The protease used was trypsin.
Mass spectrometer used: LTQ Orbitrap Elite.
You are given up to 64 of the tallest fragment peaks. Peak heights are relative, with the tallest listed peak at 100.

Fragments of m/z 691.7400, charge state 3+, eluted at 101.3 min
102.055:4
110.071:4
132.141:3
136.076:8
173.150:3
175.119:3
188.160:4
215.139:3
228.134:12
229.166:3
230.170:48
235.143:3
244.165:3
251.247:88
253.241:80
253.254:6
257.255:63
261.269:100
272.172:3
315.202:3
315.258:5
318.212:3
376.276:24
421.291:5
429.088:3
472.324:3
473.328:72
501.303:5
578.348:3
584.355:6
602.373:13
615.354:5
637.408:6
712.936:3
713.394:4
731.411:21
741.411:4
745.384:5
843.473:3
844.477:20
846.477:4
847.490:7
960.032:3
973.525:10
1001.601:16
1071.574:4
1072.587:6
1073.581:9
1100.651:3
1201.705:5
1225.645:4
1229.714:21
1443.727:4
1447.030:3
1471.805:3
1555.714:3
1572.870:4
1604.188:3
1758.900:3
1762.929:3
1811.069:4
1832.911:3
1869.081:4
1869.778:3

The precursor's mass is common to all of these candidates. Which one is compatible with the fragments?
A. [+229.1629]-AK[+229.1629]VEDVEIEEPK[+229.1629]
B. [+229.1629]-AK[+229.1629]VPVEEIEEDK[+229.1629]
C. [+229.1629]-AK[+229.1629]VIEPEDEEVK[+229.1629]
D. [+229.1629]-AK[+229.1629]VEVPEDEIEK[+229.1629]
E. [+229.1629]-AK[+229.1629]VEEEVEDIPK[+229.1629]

A, namely [+229.1629]-AK[+229.1629]VEDVEIEEPK[+229.1629]. Matched b and y ion counts: 9 for A, 1 for B, 1 for C, 1 for D and 2 for E.

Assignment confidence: confident
Fragment matches:
473.328: y2
230.170: cleaved tag
376.276: y1
731.411: y4
1229.714: b7
1001.601: b5
602.373: y3
973.525: y6
584.355: y3-H2O
501.303: b5^2+
615.354: b7^2+
713.394: y4-H2O
102.055: imm E